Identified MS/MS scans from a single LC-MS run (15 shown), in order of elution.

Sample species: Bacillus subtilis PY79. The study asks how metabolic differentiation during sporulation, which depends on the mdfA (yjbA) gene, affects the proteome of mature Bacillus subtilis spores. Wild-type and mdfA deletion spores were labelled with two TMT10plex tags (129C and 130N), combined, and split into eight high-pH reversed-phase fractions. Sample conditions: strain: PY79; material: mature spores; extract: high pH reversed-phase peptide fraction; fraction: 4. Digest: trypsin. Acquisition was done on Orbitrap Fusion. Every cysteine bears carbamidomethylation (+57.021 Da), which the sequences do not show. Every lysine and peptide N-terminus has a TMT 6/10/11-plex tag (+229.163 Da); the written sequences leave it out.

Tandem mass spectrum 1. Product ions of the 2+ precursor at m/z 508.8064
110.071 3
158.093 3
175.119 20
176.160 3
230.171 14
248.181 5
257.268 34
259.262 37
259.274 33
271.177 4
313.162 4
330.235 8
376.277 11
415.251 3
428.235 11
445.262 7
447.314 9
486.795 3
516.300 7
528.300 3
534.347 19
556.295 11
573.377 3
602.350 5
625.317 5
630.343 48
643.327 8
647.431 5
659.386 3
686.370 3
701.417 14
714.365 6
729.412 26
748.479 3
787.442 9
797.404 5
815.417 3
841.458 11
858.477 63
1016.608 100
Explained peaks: 1016.61 [parent], 630.34 [b(5)], 729.41 [b(6)], 175.12 [y(1)], 701.42 [a(6)], 230.17 [intact tag], 330.24 [a(2)], 516.30 [b(4)], 602.35 [a(5)], 271.18 [y(2)-NH3], 415.25 [b(3)], 659.39 [y(6)], 158.09 [y(1)-NH3]
First choice: GAGTNVIR
Chance of being right: 99%
Other contenders: none close
Elemental formula: C40[13C]4H78N13[15N]O13 | Mass error: +0.5 ppm | Backbone bonds with an ion: 6 of 7 | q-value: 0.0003 | Protein's organism: Bacillus subtilis

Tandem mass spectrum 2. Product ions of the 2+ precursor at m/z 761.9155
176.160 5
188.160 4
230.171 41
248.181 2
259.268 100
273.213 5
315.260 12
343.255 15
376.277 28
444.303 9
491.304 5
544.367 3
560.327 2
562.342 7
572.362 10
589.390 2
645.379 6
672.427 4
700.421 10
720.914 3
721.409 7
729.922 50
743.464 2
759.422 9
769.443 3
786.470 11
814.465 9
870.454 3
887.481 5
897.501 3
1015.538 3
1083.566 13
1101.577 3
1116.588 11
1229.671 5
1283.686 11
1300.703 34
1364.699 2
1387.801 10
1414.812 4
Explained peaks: 729.92 [parent-CH4SO^2], 230.17 [intact tag], 376.28 [y(1)], 343.26 [b(1)], 1083.57 [b(8)-CH4SO], 315.26 [a(1)], 786.47 [a(5)], 1116.59 [y(8)-CH4SO], 700.42 [b(4)], 572.36 [b(3)], 444.30 [b(2)], 814.47 [b(5)], 759.42 [y(5)-CH4SO], 562.34 [y(3)], 645.38 [y(4)-CH4SO], 491.30 [y(2)], 887.48 [y(6)-CH4SO], 672.43 [a(4)], 897.50 [b(6)-CH4SO], 1015.54 [y(7)-CH4SO], 544.37 [a(3)]
First choice: LTQQNM[+15.9949]ADK
Chance of being right: 99%
Other contenders: none close
Elemental formula: C58[13C]8H113N15[15N]2O21S | Mass error: -4.1 ppm | Backbone bonds with an ion: 8 of 8 | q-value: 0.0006 | Protein's organism: Bacillus subtilis

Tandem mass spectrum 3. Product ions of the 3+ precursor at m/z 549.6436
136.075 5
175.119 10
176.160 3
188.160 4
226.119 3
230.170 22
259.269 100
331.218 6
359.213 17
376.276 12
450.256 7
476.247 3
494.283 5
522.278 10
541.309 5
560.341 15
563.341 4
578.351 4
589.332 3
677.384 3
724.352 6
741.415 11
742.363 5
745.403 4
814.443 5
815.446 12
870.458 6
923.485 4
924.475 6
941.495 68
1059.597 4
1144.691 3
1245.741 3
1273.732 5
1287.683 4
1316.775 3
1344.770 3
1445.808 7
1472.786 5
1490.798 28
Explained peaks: 230.17 [intact tag], 175.12 [y(1)], 450.26 [b(2)], 814.44 [y(7)], 136.08 [immonium Y], 563.34 [b(3)], 589.33 [y(5)], 677.38 [b(4)], 476.25 [y(4)]
First choice: GYLNRPQLTAER
Chance of being right: 90%
Other contenders: none close
Elemental formula: C69[13C]4H120N21[15N]O21 | Mass error: -0.8 ppm | Backbone bonds with an ion: 7 of 11 | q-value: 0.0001 | Protein's organism: Bacillus subtilis

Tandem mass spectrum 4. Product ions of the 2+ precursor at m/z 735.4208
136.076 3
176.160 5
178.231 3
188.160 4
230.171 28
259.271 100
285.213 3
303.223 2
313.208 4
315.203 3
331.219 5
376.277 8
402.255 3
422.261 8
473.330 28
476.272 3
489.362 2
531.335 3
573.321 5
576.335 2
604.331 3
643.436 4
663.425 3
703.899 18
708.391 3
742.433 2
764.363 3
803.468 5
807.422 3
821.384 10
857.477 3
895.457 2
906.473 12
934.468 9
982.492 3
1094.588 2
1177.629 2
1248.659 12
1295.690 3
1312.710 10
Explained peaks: 230.17 [intact tag], 376.28 [y(1)], 573.32 [b(4)], 331.22 [b(1)], 402.26 [b(2)], 807.42 [b(6)], 136.08 [immonium Y], 663.43 [y(4)], 303.22 [a(1)], 489.36 [y(2)]
First choice: TAGNYASSLK
Chance of being right: 90%
Other contenders: none close
Elemental formula: C59[13C]8H110N14[15N]2O20 | Mass error: -1.4 ppm | Backbone bonds with an ion: 6 of 9 | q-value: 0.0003 | Protein's organism: Bacillus subtilis

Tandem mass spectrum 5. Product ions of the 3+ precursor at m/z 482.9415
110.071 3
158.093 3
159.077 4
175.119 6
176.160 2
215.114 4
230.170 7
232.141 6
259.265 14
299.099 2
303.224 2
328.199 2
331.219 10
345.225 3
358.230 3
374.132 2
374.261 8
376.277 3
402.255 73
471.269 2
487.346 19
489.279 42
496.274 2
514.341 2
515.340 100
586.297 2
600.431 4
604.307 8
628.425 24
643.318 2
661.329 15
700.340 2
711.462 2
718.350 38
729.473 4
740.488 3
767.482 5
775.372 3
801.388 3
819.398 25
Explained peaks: 515.34 [b(3)], 402.26 [b(2)], 489.28 [y(5)], 718.35 [y(8)], 819.40 [y(9)], 628.43 [b(4)], 487.35 [a(3)], 661.33 [y(7)], 331.22 [b(1)], 604.31 [y(6)], 374.26 [a(2)], 230.17 [intact tag], 175.12 [y(1)], 232.14 [y(2)], 215.11 [y(2)-NH3], 729.47 [b(5)], 600.43 [a(4)], 159.08 [internal-TG], 345.23 [y(3)], 801.39 [y(9)-H2O], 158.09 [y(1)-NH3], 471.27 [y(5)-H2O], 700.34 [y(8)-H2O], 711.46 [b(5)-H2O], 643.32 [y(7)-H2O], 586.30 [y(6)-H2O], 328.20 [y(3)-NH3], 303.22 [a(1)]
First choice: TAIITGGDSGIGR
Chance of being right: 98%
Other contenders: none close
Elemental formula: C58[13C]4H108N17[15N]O21 | Mass error: -1.0 ppm | Backbone bonds with an ion: 11 of 12 | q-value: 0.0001 | Protein's organism: Bacillus subtilis

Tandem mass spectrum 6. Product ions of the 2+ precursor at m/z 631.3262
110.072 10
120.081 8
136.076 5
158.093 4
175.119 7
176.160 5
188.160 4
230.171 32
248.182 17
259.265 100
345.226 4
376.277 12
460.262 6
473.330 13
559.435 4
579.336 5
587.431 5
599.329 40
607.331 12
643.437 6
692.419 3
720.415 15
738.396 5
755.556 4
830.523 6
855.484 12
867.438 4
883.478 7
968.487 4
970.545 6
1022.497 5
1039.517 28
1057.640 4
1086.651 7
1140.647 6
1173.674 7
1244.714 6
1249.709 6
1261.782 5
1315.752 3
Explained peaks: 599.33 [parent-CH4SO^2], 230.17 [intact tag], 720.42 [b(4)], 855.48 [a(5)], 607.33 [b(3)], 120.08 [immonium F], 175.12 [y(1)], 883.48 [b(5)], 460.26 [b(2)], 579.34 [a(3)], 136.08 [immonium Y], 738.40 [y(6)-CH4SO], 867.44 [y(7)-CH4SO], 158.09 [y(1)-NH3], 692.42 [a(4)]
First choice: TEFLYM[+15.9949]GR
Chance of being right: 98%
Other contenders: none close
Elemental formula: C54[13C]4H89N12[15N]O16S | Mass error: +0.2 ppm | Backbone bonds with an ion: 5 of 7 | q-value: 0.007 | Protein's organism: Bacillus subtilis

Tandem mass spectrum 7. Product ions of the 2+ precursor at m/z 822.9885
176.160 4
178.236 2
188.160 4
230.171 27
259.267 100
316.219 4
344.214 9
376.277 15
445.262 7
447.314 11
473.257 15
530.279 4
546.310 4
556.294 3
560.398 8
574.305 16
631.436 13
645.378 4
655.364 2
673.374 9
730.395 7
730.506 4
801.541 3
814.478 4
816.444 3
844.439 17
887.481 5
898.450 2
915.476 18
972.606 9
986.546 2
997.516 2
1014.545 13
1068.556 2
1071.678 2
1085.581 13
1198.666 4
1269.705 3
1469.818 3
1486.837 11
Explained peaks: 230.17 [intact tag], 915.48 [b(7)], 844.44 [b(6)], 574.31 [b(3)], 473.26 [b(2)], 376.28 [y(1)], 631.44 [y(4)], 1085.58 [b(9)], 1014.55 [b(8)], 447.31 [y(2)], 673.37 [b(4)], 972.61 [y(8)], 344.21 [b(1)], 560.40 [y(3)], 445.26 [a(2)], 730.40 [b(5)], 887.48 [a(7)], 814.48 [parent-NH3^2], 546.31 [a(3)], 1198.67 [b(10)], 730.51 [y(5)], 645.38 [a(4)], 316.22 [a(1)], 801.54 [y(6)], 816.44 [a(6)], 556.29 [b(3)-H2O], 1269.71 [b(11)], 997.52 [b(8)-NH3], 986.55 [a(8)], 1071.68 [y(9)], 1068.56 [b(9)-NH3], 655.36 [b(4)-H2O], 898.45 [b(7)-NH3]
First choice: NETVGNAVALAK
Chance of being right: 99%
Other contenders: none close
Elemental formula: C66[13C]8H127N17[15N]2O22 | Mass error: +0.7 ppm | Backbone bonds with an ion: 11 of 11 | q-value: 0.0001 | Protein's organism: Bacillus subtilis

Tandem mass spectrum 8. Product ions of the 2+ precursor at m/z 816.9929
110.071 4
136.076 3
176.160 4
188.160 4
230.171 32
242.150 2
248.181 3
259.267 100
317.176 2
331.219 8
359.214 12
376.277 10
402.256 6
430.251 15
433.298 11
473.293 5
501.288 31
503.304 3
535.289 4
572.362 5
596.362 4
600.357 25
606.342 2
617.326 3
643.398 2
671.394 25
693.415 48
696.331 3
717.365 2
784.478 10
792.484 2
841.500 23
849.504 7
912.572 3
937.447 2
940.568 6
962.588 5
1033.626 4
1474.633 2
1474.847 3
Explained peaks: 693.42 [y(4)], 230.17 [intact tag], 501.29 [b(3)], 671.39 [b(5)], 600.36 [b(4)], 841.50 [b(7)], 430.25 [b(2)], 359.21 [b(1)], 433.30 [y(2)], 784.48 [b(6)], 376.28 [y(1)], 331.22 [a(1)], 849.50 [y(6)], 940.57 [b(8)], 402.26 [a(2)], 572.36 [a(4)], 473.29 [a(3)], 962.59 [y(7)], 1033.63 [y(8)], 596.36 [y(3)], 912.57 [a(8)], 136.08 [immonium Y], 792.48 [y(5)], 643.40 [a(5)], 242.15 [internal-AAV]
First choice: EAAVALGVPYGK
Chance of being right: 99%
Other contenders: none close
Elemental formula: C70[13C]8H127N15[15N]2O20 | Mass error: +3.7 ppm | Backbone bonds with an ion: 11 of 11 | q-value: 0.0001 | Protein's organism: Bacillus subtilis

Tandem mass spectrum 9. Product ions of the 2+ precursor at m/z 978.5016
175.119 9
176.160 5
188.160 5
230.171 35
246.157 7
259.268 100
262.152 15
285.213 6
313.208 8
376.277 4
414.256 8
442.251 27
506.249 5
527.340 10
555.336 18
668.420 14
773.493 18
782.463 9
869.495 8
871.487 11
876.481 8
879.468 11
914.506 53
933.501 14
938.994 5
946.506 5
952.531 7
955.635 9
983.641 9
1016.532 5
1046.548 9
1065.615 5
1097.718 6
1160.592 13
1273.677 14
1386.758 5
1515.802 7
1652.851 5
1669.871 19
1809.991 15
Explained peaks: 230.17 [intact tag], 442.25 [b(2)-CH4SO], 555.34 [b(3)-CH4SO], 262.15 [y(2)], 1273.68 [y(12)-CH4SO], 668.42 [b(4)-CH4SO], 933.50 [b(6)], 1160.59 [y(11)-CH4SO], 1046.55 [y(10)-CH4SO], 175.12 [y(1)], 782.46 [b(5)-CH4SO], 876.48 [y(8)], 869.50 [b(6)-CH4SO], 1515.80 [y(14)-CH4SO], 506.25 [b(2)], 946.51 [parent-CH4SO^2], 1016.53 [b(7)-CH4SO], 1386.76 [y(13)-CH4SO]
First choice: M[+15.9949]EILNSM[+15.9949]LATLSESR
Chance of being right: 90%
Other contenders: none close
Elemental formula: C78[13C]4H143N20[15N]O29S2 | Mass error: -1.0 ppm | Backbone bonds with an ion: 5 of 14 | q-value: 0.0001 | Protein's organism: Bacillus subtilis

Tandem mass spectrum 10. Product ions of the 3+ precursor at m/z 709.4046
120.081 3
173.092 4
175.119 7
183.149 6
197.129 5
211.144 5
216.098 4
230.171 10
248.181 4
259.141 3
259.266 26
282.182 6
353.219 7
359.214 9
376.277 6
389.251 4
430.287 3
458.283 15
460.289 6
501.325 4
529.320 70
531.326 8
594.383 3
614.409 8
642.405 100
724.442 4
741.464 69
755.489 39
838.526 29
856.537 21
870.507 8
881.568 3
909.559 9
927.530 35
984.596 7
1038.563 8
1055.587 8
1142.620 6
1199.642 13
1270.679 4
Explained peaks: 642.41 [b(4)], 529.32 [b(3)], 741.46 [y(7)], 755.49 [b(5)], 927.53 [y(9)], 838.53 [b(6)-H2O], 856.54 [b(6)], 458.28 [b(2)], 1199.64 [y(12)], 230.17 [intact tag], 359.21 [b(1)], 909.56 [b(7)-H2O], 614.41 [a(4)], 870.51 [y(8)], 1038.56 [y(10)-NH3], 1055.59 [y(10)], 531.33 [y(5)], 175.12 [y(1)], 984.60 [b(8)], 353.22 [internal-PLAA], 282.18 [internal-PLA], 1142.62 [y(11)], 460.29 [y(4)], 183.15 [internal-PL-CO], 211.14 [internal-PL], 724.44 [y(7)-NH3], 1270.68 [y(13)], 216.10 [internal-SQ], 501.33 [a(3)], 389.25 [y(3)], 173.09 [internal-TA], 430.29 [a(2)], 259.14 [y(2)-NH3]
First choice: EVAIITAGSQGEPLAALTR
Chance of being right: 99%
Other contenders: none close
Elemental formula: C90[13C]4H161N24[15N]O30 | Mass error: -1.2 ppm | Backbone bonds with an ion: 16 of 18 | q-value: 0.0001 | Protein's organism: Bacillus subtilis

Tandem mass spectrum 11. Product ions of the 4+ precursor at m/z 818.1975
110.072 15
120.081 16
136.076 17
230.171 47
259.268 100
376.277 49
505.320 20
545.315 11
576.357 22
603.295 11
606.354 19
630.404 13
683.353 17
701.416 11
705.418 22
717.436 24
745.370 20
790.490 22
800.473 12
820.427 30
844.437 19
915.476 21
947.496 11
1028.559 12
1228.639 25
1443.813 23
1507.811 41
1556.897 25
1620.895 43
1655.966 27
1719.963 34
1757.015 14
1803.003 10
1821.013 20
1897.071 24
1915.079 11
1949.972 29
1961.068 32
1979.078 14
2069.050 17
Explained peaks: 376.28 [y(1)], 230.17 [intact tag], 1620.90 [b(10)], 1507.81 [b(9)], 1719.96 [b(11)], 1961.07 [b(14)-H2O], 820.43 [y(5)], 1655.97 [b(11)-CH4SO], 1556.90 [b(10)-CH4SO], 1443.81 [b(9)-CH4SO], 705.42 [internal-VM[+15.9949]TK], 576.36 [y(3)], 505.32 [y(2)], 1821.01 [b(12)], 606.35 [internal-M[+15.9949]TK], 1757.02 [b(12)-CH4SO], 1979.08 [b(14)], 947.50 [y(22)^3], 1915.08 [b(14)-CH4SO], 545.32 [b(3)], 1803.00 [b(12)-H2O]
First choice: ISDVM[+15.9949]TKEELVTASVGTTLDEAEK
Chance of being right: 90%
Other contenders: none close
Elemental formula: C132[13C]12H244N29[15N]3O50S | Mass error: +1.2 ppm | Backbone bonds with an ion: 11 of 23 | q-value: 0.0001 | Protein's organism: Bacillus subtilis

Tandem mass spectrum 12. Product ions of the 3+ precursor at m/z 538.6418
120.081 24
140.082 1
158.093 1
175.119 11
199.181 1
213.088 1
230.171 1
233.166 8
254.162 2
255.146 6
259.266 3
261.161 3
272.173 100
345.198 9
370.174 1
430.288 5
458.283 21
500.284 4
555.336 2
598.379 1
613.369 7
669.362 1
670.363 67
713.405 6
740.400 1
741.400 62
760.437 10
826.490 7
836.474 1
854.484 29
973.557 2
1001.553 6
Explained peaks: 272.17 [y(2)], 670.36 [b(4)], 741.40 [b(5)], 854.48 [b(6)], 120.08 [immonium F], 458.28 [b(2)], 175.12 [y(1)], 760.44 [y(6)], 345.20 [b(1)], 233.17 [internal-LF-CO], 826.49 [a(6)], 613.37 [y(5)], 255.15 [y(2)-NH3], 713.41 [a(5)], 1001.55 [b(7)], 430.29 [a(2)], 500.28 [y(4)], 261.16 [internal-LF], 973.56 [a(7)], 555.34 [b(3)], 254.16 [y(2)-H2O], 213.09 [internal-PD], 230.17 [intact tag], 370.17 [y(3)-NH3], 836.47 [b(6)-H2O], 158.09 [y(1)-NH3]
First choice: DLPDALFIIDPR
Chance of being right: 99%
Other contenders: none close
Elemental formula: C72[13C]4H121N16[15N]O21 | Mass error: +0.5 ppm | Backbone bonds with an ion: 10 of 11 | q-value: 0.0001 | Protein's organism: Bacillus subtilis

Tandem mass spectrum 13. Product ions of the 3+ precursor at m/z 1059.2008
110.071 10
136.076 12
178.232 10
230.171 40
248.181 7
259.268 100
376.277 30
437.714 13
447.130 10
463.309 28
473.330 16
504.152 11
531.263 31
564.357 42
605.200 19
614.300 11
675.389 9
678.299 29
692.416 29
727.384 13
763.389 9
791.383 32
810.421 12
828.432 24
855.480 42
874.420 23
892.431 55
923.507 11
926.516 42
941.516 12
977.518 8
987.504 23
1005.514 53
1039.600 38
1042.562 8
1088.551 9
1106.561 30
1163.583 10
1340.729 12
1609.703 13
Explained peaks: 892.43 [b(6)], 1005.51 [b(7)], 564.36 [y(3)], 855.48 [y(5)], 926.52 [y(6)], 230.17 [intact tag], 1039.60 [y(7)], 791.38 [b(5)], 531.26 [b(3)], 376.28 [y(1)], 1106.56 [b(8)], 678.30 [b(4)], 692.42 [y(4)], 463.31 [y(2)], 828.43 [b(6)-CH4SO], 987.50 [b(7)-H2O], 874.42 [b(6)-H2O], 727.38 [b(5)-CH4SO], 1609.70 [b(13)], 136.08 [immonium Y], 1340.73 [y(10)], 941.52 [b(7)-CH4SO], 614.30 [b(4)-CH4SO], 1163.58 [b(9)], 447.13 [internal-CGND], 763.39 [a(5)], 1088.55 [b(8)-H2O], 675.39 [y(4)-NH3], 977.52 [a(7)], 1042.56 [b(8)-CH4SO]
First choice: DADM[+15.9949]ITITGCGNDLIDSVLAYQTSK
Chance of being right: 99%
Other contenders: none close
Elemental formula: C129[13C]8H225N31[15N]2O48S2 | Mass error: -0.8 ppm | Backbone bonds with an ion: 16 of 24 | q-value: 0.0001 | Protein's organism: Bacillus subtilis

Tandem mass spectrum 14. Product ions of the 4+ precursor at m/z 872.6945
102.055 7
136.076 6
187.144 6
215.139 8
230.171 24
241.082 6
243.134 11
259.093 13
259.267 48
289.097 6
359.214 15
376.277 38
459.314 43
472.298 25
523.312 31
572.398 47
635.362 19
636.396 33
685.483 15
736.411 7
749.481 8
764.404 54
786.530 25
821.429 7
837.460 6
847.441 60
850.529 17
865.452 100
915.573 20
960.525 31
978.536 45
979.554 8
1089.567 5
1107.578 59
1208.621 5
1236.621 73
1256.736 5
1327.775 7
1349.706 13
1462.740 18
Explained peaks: 865.45 [b(5)], 1236.62 [b(8)], 847.44 [b(5)-H2O], 1107.58 [b(7)], 764.40 [b(4)], 572.40 [y(3)-CH4SO], 978.54 [b(6)], 459.31 [y(2)-CH4SO], 376.28 [y(1)], 636.40 [y(3)], 960.53 [b(6)-H2O], 523.31 [y(2)], 786.53 [y(5)-CH4SO], 472.30 [b(2)], 230.17 [intact tag], 915.57 [y(6)-CH4SO], 635.36 [b(3)], 850.53 [y(5)], 359.21 [b(1)], 685.48 [y(4)-CH4SO], 259.09 [internal-EE], 1349.71 [b(9)], 243.13 [internal-LE], 215.14 [internal-TL], 749.48 [y(4)], 102.06 [immonium E], 1327.78 [y(10)-CH4SO], 736.41 [a(4)], 241.08 [internal-EE-H2O], 187.14 [internal-TL-CO], 289.10 [internal-CQ], 837.46 [a(5)], 136.08 [immonium Y], 1208.62 [a(8)], 1089.57 [b(7)-H2O], 1256.74 [y(9)-CH4SO]
First choice: EIYETLEEIADSCQSVANNLETIIM[+15.9949]K
Chance of being right: 99%
Other contenders: none close
Elemental formula: C144[13C]8H249N33[15N]2O53S2 | Mass error: -0.8 ppm | Backbone bonds with an ion: 14 of 25 | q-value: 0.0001 | Protein's organism: Bacillus subtilis

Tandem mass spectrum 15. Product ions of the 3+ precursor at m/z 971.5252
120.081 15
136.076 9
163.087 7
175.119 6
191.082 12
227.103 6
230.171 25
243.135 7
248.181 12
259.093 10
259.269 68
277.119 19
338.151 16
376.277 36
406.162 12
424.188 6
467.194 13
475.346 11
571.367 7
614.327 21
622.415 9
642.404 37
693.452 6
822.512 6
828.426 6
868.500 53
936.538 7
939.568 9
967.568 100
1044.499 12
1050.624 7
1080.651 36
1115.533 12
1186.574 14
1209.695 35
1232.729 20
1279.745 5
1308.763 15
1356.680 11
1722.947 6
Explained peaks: 967.57 [b(7)], 868.50 [b(6)], 642.40 [b(4)], 1080.65 [b(8)], 1209.70 [b(9)], 230.17 [intact tag], 614.33 [y(6)-CH4SO], 1308.76 [b(10)], 1186.57 [y(12)-CH4SO], 1115.53 [y(11)-CH4SO], 1044.50 [y(10)-CH4SO], 1356.68 [y(14)-CH4SO], 939.57 [a(7)], 571.37 [b(3)], 828.43 [y(8)-CH4SO], 175.12 [y(1)]
First choice: VEIAPEVIEVIAGIAASEVDGVAEM[+15.9949]R
Chance of being right: 90%
Other contenders: none close
Elemental formula: C124[13C]4H215N30[15N]O43S | Mass error: +4.2 ppm | Backbone bonds with an ion: 8 of 25 | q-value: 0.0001 | Protein's organism: Bacillus subtilis